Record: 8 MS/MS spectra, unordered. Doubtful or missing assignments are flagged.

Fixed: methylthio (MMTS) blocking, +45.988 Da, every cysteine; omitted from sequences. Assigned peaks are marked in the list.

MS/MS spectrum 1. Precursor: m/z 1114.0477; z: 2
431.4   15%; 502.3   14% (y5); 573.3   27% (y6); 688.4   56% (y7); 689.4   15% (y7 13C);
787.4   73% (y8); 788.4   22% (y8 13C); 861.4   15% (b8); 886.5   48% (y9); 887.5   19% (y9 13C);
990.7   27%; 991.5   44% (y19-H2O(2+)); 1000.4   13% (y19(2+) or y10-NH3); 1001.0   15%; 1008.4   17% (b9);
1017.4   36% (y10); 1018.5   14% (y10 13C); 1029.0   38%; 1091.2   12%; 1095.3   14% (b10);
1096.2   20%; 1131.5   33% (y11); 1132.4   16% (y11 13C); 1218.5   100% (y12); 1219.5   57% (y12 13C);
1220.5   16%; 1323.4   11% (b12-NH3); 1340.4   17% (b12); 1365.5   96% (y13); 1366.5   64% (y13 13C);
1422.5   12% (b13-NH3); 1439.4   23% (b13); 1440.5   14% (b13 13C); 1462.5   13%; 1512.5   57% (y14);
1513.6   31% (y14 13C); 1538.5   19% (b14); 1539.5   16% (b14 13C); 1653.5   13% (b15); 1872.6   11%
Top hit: LIGADDEFFSNMVVDAANAVK via the M+1 peak (98%)
Bond coverage: 10 of 20
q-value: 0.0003
Organism: Bemisia tabaci

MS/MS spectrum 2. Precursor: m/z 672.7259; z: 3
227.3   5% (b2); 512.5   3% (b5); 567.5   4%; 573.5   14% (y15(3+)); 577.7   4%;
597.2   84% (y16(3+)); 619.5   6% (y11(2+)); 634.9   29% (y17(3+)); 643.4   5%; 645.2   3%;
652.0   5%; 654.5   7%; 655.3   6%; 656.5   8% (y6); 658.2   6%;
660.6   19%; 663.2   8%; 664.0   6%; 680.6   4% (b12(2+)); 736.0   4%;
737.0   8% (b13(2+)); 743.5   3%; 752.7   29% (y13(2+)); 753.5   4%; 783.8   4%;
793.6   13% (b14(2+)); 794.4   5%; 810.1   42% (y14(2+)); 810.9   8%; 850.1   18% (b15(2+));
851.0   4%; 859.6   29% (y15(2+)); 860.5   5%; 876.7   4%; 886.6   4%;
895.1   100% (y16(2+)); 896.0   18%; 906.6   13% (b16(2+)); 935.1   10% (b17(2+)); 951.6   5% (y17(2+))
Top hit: LLAVDHENVRPDILILGK via the M+1 peak (99%)
Bond coverage: 12 of 17
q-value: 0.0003
Organism: Bemisia tabaci

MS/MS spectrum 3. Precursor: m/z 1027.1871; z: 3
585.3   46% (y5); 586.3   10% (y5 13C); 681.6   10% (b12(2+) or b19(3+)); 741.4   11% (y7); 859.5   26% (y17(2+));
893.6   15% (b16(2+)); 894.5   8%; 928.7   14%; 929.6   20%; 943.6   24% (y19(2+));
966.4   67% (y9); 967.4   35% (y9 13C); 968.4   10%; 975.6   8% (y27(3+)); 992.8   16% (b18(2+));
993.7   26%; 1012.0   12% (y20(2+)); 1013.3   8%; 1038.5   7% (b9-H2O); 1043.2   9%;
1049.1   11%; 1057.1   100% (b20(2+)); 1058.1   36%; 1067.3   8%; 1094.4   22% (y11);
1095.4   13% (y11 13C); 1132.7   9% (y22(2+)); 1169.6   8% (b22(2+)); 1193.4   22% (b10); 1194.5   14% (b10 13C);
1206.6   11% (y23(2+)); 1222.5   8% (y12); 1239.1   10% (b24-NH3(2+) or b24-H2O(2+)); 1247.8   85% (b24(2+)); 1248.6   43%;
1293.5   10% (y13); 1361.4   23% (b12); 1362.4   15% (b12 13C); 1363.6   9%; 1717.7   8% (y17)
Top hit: GPFTQHFIQHPAPQQAAQGAPQGVPQGQR via the M+1 peak (90%)
Bond coverage: 12 of 28
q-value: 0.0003
Organism: Bemisia tabaci

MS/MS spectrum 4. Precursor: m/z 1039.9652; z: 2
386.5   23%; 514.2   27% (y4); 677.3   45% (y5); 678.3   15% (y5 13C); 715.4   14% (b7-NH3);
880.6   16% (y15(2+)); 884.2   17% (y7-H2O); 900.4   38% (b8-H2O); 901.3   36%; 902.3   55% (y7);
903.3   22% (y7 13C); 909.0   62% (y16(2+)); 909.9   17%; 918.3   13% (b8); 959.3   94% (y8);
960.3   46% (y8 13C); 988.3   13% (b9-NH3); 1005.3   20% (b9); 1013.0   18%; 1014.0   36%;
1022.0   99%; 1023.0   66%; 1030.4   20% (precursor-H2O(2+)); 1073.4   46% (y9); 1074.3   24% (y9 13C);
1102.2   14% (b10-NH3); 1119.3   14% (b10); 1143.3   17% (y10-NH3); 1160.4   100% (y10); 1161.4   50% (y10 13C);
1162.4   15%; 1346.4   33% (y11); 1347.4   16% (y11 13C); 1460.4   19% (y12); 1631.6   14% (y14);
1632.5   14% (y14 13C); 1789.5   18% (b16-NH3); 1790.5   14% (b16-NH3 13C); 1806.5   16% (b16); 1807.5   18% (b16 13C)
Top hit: FNGQGNNWSNGPQYQNPR via the M+1 peak (98%)
Bond coverage: 12 of 17
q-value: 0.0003
Organism: Bemisia tabaci

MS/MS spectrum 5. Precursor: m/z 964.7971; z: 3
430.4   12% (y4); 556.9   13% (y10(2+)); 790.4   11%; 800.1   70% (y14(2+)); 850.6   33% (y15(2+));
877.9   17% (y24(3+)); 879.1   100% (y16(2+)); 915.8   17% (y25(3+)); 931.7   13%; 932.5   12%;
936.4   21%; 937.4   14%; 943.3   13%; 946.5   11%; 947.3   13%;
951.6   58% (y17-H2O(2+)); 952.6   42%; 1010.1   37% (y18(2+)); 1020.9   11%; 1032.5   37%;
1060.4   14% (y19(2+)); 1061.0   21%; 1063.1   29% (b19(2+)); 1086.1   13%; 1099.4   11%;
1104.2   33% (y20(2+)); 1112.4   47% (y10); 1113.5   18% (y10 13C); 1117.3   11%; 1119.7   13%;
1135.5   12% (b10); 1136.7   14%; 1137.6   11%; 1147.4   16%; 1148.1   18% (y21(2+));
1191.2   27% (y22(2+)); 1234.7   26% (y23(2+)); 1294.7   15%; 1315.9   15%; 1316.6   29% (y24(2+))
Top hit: FIYSSSSTVYGTPEFLPFTEAHPTGR via the M+1 peak (90%)
Bond coverage: 14 of 25
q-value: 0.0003
Organism: Bemisia tabaci

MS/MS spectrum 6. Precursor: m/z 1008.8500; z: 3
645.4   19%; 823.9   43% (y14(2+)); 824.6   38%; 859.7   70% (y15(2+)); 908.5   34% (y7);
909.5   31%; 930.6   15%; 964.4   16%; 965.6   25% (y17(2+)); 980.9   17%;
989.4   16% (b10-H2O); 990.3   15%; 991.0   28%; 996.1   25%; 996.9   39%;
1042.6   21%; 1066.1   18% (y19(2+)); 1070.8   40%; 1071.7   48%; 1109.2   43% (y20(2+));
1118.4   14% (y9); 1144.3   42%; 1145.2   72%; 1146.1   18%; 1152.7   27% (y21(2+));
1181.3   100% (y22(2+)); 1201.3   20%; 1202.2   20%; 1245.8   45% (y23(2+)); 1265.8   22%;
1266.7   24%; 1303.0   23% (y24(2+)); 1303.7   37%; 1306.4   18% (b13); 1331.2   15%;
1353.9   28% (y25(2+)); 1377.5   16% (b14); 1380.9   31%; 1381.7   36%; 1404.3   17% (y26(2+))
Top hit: DTTTDEGSSLSLVAPFIGNPIPEVLWHK via the M+1 peak (98%)
Bond coverage: 13 of 27
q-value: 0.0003
Organism: Bemisia tabaci

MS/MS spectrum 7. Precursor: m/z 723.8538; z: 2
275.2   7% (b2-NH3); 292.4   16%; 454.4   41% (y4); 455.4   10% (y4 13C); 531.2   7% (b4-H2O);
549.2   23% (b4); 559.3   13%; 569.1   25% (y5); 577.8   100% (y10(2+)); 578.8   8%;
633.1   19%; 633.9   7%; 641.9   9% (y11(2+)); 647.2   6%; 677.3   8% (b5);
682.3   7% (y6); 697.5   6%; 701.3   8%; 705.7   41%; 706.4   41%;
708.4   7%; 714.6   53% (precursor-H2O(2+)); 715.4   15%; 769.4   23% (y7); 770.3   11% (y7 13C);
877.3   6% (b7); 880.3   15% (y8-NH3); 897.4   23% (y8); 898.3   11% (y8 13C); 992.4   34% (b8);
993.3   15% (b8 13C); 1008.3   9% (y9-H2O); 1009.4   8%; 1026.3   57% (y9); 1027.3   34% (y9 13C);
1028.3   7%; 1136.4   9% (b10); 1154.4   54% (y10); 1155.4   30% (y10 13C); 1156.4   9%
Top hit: YQKEQSLDGSYK via the M+1 peak (99%)
Bond coverage: 9 of 11
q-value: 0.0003
Organism: Bemisia tabaci

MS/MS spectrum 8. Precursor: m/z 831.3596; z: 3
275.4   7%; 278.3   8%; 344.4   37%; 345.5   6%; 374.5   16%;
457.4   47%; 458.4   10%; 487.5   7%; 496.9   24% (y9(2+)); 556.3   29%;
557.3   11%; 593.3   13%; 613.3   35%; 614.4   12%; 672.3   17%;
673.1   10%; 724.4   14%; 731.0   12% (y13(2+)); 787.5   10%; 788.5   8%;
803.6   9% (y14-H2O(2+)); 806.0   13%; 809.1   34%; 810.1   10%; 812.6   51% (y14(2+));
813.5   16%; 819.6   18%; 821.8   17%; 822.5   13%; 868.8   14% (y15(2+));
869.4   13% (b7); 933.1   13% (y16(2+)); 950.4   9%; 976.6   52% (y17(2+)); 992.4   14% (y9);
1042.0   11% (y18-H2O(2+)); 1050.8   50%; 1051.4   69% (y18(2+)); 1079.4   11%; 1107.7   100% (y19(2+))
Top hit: YN[Deamidated]LCSQIYFCATPPDHGNLSR (40%); or YNLCSQIYFCATPPDHGNLSR via the M+1 peak (40%); or YNLCSQ[Deamidated]IYFCATPPDHGNLSR (5%)
Either deamidation, or the instrument picked a heavier isotope.
Organism: Bemisia tabaci

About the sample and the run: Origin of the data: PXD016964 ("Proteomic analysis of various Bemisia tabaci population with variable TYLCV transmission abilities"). The sample was obtained from Bemisia tabaci. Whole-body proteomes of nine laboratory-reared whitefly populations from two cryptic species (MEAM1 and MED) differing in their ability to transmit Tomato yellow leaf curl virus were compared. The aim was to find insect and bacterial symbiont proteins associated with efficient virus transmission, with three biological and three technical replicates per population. Peptides were produced with trypsin as the protease. The instrument was LTQ Orbitrap Velos. Fragment tolerance: 0.5 m/z.